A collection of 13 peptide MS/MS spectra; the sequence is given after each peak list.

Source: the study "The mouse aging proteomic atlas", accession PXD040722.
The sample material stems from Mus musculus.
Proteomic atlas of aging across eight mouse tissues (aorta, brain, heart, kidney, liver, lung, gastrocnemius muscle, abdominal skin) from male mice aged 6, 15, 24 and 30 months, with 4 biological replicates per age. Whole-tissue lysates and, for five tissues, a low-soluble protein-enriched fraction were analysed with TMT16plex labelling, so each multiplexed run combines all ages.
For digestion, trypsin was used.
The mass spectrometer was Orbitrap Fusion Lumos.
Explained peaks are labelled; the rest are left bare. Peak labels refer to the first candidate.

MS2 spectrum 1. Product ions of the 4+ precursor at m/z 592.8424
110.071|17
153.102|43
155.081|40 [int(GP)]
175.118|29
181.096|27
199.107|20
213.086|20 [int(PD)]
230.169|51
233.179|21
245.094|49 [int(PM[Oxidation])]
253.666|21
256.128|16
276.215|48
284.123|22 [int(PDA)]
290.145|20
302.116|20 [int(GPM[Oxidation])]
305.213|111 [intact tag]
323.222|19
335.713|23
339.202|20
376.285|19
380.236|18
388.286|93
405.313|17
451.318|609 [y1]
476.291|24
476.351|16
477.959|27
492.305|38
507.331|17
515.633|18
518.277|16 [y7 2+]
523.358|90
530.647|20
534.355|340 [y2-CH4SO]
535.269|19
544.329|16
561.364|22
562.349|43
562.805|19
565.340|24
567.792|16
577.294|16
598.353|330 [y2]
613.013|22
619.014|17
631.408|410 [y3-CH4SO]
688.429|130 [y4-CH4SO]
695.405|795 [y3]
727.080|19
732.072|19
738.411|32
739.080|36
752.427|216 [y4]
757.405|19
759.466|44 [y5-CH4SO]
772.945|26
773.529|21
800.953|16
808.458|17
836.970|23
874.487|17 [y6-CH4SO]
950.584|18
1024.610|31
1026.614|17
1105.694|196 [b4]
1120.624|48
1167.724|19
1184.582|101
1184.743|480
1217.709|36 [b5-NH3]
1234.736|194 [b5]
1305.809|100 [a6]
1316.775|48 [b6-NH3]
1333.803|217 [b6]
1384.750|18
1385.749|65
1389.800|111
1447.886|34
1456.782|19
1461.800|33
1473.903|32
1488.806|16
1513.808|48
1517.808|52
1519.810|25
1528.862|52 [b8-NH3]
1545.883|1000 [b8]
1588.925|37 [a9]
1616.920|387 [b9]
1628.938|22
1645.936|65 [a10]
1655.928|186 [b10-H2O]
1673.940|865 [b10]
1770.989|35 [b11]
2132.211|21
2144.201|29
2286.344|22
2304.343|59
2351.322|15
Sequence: [TMTpro]-K[TMTpro]RPDEVPDAGPM[Oxidation]K[TMTpro], probability 99%
Protein match: Isoform 3 of Neuroplastin (Nptn, P97300-3)
Location: 247-259

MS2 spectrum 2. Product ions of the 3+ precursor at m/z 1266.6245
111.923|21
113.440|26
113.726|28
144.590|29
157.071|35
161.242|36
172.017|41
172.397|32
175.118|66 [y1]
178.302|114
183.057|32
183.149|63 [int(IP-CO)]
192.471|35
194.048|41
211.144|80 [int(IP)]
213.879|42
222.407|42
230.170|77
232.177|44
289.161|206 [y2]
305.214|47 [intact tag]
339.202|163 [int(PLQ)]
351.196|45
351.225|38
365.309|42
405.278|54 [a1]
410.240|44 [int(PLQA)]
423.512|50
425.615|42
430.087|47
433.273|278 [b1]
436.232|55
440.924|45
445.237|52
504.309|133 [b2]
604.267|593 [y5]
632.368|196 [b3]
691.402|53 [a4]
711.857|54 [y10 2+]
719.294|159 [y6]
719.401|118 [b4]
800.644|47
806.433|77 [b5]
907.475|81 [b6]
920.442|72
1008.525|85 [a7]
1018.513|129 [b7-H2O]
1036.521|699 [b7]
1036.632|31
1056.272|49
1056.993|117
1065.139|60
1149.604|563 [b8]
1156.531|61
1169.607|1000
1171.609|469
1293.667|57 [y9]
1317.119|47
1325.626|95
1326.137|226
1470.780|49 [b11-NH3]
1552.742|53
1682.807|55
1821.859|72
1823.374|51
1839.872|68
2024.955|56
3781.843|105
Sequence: [TMTpro]-QAQSSTEIPLQAESGQGTEEEAAK[TMTpro]DGEENR, probability 90%
Protein match: A-kinase anchor protein 12 (Akap12, Q9WTQ5)
Location: 231-260

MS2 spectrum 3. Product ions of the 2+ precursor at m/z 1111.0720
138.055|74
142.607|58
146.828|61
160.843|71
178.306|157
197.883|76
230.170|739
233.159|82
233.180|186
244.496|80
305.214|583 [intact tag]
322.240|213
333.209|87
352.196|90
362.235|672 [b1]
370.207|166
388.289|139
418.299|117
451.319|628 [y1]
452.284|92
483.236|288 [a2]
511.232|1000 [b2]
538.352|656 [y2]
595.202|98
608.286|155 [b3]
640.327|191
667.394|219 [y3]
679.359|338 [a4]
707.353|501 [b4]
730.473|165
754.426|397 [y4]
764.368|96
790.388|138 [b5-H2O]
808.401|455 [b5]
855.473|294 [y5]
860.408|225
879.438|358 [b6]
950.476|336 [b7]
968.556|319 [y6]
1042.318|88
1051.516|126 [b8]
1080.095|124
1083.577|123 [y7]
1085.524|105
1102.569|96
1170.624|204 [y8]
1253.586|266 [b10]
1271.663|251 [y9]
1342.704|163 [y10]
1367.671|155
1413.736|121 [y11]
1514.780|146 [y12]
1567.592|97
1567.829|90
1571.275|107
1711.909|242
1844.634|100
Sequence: [+304.2071]-GC[+45.9877]PVTAATSDLTSESK[+304.2071], probability 90%
Protein match: Holocytochrome c-type synthase (Hccs, P53702)
Location: 38-53

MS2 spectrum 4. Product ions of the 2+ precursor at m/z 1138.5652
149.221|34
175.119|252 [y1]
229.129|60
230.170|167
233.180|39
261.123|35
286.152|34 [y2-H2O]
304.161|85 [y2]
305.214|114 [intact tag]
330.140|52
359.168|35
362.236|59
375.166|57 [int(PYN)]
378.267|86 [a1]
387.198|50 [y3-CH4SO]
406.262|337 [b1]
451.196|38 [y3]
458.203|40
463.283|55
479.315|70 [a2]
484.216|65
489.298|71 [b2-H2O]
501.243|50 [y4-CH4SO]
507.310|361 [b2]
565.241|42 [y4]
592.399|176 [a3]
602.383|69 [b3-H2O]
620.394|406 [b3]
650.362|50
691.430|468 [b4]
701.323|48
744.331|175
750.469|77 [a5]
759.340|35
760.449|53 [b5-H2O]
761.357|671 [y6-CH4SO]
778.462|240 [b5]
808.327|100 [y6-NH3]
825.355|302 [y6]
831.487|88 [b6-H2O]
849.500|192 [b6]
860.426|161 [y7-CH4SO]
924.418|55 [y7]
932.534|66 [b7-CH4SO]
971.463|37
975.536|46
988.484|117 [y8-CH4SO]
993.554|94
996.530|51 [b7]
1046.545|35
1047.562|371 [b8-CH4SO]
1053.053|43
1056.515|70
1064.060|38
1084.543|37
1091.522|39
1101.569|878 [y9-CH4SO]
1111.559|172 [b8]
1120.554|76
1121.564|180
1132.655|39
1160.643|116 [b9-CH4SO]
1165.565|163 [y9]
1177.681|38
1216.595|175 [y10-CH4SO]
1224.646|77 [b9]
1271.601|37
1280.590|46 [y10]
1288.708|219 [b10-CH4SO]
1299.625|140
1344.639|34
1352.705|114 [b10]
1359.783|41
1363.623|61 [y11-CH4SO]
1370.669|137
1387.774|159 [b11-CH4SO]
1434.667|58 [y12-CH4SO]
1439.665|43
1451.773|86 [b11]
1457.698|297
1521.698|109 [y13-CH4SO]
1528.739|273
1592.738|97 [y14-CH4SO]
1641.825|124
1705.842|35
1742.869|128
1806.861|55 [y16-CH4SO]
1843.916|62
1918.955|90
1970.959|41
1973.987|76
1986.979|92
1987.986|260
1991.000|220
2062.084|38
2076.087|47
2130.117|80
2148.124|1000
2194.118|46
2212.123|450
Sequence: [TMTpro]-TTLASAM[Oxidation]DIQVPYNM[Oxidation]ER, probability 99%
Protein match: Threonine synthase-like 2 (Thnsl2, Q80W22)
Location: 308-324

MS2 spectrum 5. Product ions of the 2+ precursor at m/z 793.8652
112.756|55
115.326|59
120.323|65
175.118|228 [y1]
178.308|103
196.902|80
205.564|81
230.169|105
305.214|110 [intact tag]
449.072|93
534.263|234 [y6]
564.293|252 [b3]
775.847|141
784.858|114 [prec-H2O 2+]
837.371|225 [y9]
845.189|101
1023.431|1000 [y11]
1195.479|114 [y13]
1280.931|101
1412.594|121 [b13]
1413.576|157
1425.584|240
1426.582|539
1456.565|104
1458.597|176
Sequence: [TMTpro]-SGDGESSEGGSSAR, probability 90%
Protein match: Striated muscle-specific serine/threonine-protein kinase (Speg, Q62407)
Location: 2436-2449

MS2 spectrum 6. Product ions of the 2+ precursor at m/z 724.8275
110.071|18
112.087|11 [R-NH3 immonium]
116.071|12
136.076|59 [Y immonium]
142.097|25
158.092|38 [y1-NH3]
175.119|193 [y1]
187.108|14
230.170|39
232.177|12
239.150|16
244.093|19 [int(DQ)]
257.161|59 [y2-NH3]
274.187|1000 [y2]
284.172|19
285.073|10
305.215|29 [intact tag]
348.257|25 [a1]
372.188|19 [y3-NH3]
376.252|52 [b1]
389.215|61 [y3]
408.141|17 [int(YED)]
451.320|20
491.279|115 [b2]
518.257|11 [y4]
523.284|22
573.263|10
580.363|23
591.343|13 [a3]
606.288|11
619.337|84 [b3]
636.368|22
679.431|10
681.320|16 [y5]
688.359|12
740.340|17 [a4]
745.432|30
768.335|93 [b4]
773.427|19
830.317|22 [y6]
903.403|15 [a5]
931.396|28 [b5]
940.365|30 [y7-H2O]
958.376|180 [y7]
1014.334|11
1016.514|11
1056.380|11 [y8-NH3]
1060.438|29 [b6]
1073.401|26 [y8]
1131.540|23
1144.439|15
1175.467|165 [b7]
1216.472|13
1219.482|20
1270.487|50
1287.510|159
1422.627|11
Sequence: [+304.2071]-ADQC[+45.9877]YEDVR, probability 90%
Protein match: Coronin-1A (Coro1a, O89053)
Location: 21-29

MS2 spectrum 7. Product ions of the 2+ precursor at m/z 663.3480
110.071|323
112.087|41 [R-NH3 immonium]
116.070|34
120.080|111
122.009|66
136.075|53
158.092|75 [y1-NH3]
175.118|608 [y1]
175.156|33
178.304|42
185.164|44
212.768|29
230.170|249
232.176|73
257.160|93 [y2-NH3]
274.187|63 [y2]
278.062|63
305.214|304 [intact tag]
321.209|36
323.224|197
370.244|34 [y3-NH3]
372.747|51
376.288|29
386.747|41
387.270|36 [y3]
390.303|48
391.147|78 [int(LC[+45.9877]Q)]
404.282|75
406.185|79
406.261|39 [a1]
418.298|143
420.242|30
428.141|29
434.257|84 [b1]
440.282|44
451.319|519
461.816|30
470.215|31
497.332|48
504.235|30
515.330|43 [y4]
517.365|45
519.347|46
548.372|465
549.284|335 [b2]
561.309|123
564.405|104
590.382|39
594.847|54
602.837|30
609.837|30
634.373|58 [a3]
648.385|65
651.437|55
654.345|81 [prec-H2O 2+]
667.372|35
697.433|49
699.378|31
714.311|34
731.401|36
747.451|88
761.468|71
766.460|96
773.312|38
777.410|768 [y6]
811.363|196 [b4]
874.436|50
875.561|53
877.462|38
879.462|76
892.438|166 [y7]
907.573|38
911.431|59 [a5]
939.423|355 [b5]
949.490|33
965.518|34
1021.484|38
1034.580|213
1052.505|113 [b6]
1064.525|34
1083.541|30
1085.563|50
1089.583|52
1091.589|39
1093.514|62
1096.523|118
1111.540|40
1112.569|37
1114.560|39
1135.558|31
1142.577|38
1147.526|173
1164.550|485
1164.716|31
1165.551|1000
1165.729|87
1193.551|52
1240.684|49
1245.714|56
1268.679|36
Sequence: [+304.2071]-EDLC[+45.9877]QLVR, probability 90%
Protein match: Protein mono-ADP-ribosyltransferase PARP4 (Parp4, E9PYK3)
Location: 340-347

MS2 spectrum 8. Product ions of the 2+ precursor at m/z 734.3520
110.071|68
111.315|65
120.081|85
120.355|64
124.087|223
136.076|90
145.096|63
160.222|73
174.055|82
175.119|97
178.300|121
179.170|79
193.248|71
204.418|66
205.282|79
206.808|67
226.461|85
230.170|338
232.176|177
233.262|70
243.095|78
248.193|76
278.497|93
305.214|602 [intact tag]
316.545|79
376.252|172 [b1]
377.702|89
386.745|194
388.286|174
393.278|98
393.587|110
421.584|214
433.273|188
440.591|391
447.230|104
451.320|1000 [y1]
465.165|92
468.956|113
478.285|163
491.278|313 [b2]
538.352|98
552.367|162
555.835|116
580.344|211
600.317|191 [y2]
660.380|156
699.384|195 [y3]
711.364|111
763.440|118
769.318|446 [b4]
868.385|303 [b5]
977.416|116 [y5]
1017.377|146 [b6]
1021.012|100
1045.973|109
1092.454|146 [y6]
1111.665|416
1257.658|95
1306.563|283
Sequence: [+304.2071]-ADC[+45.9877]EVC[+45.9877]K[+304.2071], probability 90%
Protein match: Cerebral dopamine neurotrophic factor (Cdnf, Q8CC36)
Location: 35-41

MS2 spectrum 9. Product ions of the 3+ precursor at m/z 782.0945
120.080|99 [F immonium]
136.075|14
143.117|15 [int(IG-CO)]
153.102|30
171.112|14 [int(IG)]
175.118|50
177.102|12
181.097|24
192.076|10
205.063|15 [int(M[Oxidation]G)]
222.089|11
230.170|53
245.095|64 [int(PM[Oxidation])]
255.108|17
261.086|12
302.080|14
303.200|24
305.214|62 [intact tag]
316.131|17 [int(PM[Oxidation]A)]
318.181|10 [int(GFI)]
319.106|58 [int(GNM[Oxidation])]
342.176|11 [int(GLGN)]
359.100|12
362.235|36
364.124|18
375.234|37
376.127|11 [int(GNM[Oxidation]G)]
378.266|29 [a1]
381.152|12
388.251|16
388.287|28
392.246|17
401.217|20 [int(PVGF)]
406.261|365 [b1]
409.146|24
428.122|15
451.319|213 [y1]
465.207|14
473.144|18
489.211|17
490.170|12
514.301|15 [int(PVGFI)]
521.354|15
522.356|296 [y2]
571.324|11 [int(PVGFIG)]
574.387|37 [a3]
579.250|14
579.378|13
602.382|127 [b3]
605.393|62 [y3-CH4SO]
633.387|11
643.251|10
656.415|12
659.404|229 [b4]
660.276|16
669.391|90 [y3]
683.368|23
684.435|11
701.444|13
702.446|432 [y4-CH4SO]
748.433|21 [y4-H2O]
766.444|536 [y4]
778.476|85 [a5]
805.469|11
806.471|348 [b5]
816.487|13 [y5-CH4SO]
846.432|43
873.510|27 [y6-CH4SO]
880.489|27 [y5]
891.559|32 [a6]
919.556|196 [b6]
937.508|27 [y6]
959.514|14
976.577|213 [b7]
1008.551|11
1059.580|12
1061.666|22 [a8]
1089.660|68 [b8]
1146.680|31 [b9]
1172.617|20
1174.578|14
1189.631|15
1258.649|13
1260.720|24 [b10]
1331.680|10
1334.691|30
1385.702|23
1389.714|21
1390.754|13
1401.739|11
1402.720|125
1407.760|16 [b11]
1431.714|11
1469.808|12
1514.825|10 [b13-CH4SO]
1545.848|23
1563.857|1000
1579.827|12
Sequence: [TMTpro]-TPVGFIGLGNM[Oxidation]GNPM[Oxidation]AK[TMTpro], probability 99%
Protein match: 3-hydroxyisobutyrate dehydrogenase, mitochondrial (Hibadh, Q99L13)
Location: 39-55

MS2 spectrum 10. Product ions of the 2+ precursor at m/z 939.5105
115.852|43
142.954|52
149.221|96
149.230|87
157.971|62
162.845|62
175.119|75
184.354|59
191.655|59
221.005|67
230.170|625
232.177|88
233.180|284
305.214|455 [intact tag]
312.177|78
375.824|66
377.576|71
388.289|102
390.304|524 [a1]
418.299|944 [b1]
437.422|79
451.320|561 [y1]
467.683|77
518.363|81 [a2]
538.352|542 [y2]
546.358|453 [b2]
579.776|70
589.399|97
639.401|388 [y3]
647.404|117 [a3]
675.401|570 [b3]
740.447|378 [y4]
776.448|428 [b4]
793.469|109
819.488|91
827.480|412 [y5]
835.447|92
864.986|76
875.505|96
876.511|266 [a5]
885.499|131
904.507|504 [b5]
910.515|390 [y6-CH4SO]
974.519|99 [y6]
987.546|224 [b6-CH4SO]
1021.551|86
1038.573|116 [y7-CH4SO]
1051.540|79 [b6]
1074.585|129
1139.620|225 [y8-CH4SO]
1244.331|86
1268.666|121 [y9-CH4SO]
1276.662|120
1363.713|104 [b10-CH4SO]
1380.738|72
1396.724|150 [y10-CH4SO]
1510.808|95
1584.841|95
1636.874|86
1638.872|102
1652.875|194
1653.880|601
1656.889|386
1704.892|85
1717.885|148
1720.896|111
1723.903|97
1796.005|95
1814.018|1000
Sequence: [TMTpro]-LQETQM[Oxidation]STTSK[TMTpro], probability 99%
Protein match: Homeobox protein cut-like 1 (Cux1, P53564)
Location: 179-189

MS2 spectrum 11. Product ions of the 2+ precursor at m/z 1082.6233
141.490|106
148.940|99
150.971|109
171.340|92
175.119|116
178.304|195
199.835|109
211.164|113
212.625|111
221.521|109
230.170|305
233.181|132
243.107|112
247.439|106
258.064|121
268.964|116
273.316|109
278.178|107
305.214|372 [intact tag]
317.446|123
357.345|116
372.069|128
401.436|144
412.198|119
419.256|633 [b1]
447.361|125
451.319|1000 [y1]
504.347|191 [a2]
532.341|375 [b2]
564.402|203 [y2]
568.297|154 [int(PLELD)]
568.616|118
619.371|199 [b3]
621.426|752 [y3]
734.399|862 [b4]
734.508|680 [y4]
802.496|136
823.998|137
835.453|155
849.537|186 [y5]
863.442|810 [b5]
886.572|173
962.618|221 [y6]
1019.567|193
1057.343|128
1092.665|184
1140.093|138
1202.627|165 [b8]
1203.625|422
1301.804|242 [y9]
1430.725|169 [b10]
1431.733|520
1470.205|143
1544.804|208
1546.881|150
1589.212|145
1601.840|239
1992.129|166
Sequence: [TMTpro]-NLSDEPLELDLGLK[TMTpro], probability 99%
Protein match: Nesprin-2 (Syne2, Q6ZWQ0)
Location: 832-845

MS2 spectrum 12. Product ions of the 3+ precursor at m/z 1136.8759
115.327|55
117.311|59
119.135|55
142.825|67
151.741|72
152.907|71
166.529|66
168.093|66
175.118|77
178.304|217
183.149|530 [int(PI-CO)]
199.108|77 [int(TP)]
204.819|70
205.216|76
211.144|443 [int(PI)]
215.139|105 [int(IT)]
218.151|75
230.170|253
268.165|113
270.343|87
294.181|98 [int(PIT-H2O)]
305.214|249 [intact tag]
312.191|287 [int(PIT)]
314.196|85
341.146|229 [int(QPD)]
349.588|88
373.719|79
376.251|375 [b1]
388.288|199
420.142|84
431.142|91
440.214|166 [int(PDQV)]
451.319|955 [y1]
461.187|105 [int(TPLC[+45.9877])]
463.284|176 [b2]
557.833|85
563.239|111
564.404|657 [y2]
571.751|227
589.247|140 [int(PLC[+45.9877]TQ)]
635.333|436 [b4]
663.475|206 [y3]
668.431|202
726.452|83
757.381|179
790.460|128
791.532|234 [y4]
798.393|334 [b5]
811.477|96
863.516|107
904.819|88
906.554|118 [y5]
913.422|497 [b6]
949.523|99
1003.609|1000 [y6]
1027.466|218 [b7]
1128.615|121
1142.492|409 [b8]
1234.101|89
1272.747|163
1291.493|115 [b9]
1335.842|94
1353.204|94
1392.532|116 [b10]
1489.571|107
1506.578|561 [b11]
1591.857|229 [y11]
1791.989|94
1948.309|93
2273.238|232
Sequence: [+304.2071]-ASGDYDNDC[+45.9877]TNPITPLC[+45.9877]TQPDQVIK[+304.2071], probability 90%
Protein match: WD repeat-containing protein 48 (Wdr48, Q8BH57)
Location: 334-358

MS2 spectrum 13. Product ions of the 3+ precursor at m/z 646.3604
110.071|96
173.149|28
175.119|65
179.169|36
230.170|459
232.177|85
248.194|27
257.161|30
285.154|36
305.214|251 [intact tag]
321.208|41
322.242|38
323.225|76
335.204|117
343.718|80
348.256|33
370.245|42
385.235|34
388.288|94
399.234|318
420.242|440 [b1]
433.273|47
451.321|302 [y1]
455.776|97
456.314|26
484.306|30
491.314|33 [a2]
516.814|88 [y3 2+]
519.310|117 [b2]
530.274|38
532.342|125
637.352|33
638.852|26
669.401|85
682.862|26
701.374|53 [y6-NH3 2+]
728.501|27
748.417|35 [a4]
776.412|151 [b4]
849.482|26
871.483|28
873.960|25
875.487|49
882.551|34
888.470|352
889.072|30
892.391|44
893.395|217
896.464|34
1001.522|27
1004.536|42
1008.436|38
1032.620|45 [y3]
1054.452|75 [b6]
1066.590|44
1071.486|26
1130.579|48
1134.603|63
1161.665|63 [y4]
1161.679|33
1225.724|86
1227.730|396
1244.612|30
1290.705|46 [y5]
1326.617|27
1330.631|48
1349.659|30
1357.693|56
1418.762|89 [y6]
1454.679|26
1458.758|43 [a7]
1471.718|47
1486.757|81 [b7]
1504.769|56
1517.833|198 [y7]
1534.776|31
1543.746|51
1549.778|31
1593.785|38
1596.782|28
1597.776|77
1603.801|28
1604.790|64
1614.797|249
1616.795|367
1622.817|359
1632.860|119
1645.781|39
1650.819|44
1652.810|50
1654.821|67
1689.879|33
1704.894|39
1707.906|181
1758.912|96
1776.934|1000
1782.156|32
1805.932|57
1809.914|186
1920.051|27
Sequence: [+304.2071]-DVQEEC[+45.9877]K[+304.2071]K[+304.2071], probability 90%
Protein match: Oxaloacetate tautomerase FAHD1, mitochondrial (Fahd1, Q8R0F8)
Location: 104-111